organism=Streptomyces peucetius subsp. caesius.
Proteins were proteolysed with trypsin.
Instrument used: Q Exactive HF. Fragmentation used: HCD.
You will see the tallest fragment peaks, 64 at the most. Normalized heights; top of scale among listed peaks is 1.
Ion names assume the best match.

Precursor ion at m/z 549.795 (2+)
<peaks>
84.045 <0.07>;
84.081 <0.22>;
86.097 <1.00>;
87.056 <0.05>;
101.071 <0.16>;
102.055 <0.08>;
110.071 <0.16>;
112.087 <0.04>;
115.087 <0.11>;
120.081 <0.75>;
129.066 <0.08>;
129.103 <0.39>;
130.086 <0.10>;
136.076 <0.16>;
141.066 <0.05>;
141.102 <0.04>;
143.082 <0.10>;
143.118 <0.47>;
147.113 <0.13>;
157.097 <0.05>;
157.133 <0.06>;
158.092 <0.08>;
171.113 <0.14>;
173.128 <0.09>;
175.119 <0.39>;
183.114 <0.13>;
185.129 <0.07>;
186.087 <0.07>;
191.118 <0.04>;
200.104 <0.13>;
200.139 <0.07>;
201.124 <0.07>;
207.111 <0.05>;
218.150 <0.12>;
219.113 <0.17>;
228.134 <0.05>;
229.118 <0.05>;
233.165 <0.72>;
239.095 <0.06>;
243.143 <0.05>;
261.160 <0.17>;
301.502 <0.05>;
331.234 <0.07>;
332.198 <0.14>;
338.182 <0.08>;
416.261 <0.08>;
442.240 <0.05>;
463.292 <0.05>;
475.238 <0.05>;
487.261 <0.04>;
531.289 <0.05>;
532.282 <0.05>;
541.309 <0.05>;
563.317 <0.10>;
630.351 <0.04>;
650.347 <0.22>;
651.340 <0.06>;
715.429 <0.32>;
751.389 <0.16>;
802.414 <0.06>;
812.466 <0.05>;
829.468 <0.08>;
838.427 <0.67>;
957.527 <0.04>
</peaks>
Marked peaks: 175.119 [y1 +R]; 563.317 [y5]; 650.347 [y6 +S]; 751.389 [y7 +T]; 838.427 [y8 +S]; 261.160 [b2 +LF]; 158.092 [y1-NH3]; 233.165 [a2]; 173.128 [int(TV-CO)]; 183.114 [int(TV-H2O)]; 201.124 [int(TV)]; 86.097 [imm. L/I]; 112.087 [imm. R-NH3]; 120.081 [imm. F]
Suggested sequence: LFSTSSTTVR (confidence 99%)
Modifications: none; Calculated monoisotopic mass: 1097.5717 Da; Intensity explained: 48%; Bond coverage: 5 of 9; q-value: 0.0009; Measured neutral mass: 1097.575 Da; Stretches of unproven order: L1-F2, S6-V9